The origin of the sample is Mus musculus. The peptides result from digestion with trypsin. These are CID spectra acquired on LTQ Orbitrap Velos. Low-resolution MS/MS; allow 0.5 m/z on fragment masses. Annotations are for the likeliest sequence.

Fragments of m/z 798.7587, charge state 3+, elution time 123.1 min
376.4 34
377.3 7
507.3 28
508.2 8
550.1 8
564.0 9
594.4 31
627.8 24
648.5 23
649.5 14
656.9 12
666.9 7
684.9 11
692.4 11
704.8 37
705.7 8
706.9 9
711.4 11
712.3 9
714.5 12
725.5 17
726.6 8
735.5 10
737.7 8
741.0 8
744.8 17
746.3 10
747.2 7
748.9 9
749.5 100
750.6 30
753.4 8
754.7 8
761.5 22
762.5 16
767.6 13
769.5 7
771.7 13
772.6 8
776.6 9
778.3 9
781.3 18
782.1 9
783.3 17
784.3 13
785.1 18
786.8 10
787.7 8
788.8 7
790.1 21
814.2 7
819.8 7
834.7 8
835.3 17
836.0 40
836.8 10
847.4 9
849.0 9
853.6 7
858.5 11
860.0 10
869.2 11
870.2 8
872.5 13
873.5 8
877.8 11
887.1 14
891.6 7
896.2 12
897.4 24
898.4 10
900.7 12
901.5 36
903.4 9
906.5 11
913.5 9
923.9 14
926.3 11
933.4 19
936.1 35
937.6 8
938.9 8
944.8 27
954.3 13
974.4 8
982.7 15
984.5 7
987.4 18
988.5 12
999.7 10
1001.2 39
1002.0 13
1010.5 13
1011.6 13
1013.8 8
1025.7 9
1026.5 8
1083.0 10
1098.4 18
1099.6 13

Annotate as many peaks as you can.
376.4,y1
507.3,y2
594.4,y3
725.5,y4
872.5,y5
987.4,y6
749.5,y12(2+)
814.2,y13(2+)
711.4,b5
897.4,b7
984.5,b8
1098.4,b10
704.8,b13(2+)
1001.2,b18-18(2+)
377.3,y1 13C
508.2,y2 13C
726.6,y4 13C
873.5,y5 13C
898.4,b7 13C
988.5,y6 13C
1099.6,b10 13C

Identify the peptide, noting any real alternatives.
[TMT6plex]-VGDPLGESGGPVLDFMSMK[TMT6plex]
Certainty: high

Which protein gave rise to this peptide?
Bromodomain-containing protein 9 (Brd9, Q3UQU0), residues 474 to 492.

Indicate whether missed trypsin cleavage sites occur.
The peptide contains none.

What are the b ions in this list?
b5, b7, b8, b10 and b13.

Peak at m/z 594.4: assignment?
What appears at m/z 594.4 is y3, namely the last 3 residues (SMK), charge 1+.